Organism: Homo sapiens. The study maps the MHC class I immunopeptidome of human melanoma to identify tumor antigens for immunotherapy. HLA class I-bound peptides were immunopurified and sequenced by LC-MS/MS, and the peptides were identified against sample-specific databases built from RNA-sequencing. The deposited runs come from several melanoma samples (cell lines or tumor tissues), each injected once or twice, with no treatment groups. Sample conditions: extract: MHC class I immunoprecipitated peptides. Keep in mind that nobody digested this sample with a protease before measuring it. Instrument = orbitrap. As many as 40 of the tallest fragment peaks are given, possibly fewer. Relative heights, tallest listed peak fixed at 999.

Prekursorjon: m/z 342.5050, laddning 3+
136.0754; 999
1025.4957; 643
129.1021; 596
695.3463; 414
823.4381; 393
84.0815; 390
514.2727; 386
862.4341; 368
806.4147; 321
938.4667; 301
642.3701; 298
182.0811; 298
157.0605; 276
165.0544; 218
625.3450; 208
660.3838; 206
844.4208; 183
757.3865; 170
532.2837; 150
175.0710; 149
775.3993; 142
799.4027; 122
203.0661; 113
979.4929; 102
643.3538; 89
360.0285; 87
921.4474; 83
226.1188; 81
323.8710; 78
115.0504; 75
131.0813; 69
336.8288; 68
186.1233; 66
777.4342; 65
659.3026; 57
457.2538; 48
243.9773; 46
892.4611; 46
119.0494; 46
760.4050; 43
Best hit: SDKGRDGKY (99%)
Formula: C42H68N14O16
Mass error: -0.6 ppm
Matched intensity: 53%
Cleavages seen: 5 of 8
Protein's organism: Homo sapiens
Observed mass: 1024.493 Da
Order taken from the database: G4-D6, G7-K8
Fragment ions:
immonium K-NH3	84.0815
immonium Y	136.0754
a2	175.0710
y1	182.0811
b2	203.0661
parent-NH3^3+	336.8288
internal-DKGR	457.2538
b6	659.3026
y6	695.3463
y7-NH3	806.4147
y7	823.4381
b8	844.4208
y8-NH3	921.4474
y8	938.4667
parent	1025.4957